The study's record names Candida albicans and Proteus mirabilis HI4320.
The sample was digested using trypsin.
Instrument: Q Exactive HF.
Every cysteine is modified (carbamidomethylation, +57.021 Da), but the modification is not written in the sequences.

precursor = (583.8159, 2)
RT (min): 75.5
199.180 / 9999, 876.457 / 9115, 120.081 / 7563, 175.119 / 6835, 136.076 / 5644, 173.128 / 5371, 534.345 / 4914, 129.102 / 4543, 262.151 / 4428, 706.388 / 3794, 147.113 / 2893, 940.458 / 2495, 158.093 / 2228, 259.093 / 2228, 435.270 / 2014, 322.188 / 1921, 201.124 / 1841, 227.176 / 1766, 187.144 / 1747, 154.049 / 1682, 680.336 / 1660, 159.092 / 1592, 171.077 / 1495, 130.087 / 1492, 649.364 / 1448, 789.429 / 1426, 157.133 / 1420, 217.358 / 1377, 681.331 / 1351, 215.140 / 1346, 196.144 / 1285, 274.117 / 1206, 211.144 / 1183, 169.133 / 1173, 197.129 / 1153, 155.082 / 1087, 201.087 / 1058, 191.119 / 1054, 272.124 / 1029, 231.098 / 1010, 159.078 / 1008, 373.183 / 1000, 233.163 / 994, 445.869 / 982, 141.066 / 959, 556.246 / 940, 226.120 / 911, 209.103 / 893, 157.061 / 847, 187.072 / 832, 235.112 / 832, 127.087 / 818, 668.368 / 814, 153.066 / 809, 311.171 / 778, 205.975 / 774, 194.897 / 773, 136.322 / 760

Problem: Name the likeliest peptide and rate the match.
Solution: LISM[Oxidation]GDVLFR (0.99)

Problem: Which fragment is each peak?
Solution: 199.180 a2, 876.457 y8-CH4SO, 120.081 Imm-F, 175.119 y1, 534.345 y4, 706.388 y6, 940.458 y8, 158.093 y1-NH3, 435.270 y3, 322.188 y2, 227.176 b2, 649.364 y5, 789.429 y7-CH4SO, 272.124 GDV internal

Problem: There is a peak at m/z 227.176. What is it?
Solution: For m/z 227.176, the assignment is b2: the first 2 residues (LI), charge 1+.

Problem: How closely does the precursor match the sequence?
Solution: The calculated m/z is 583.8155, so the error is +0.6 ppm.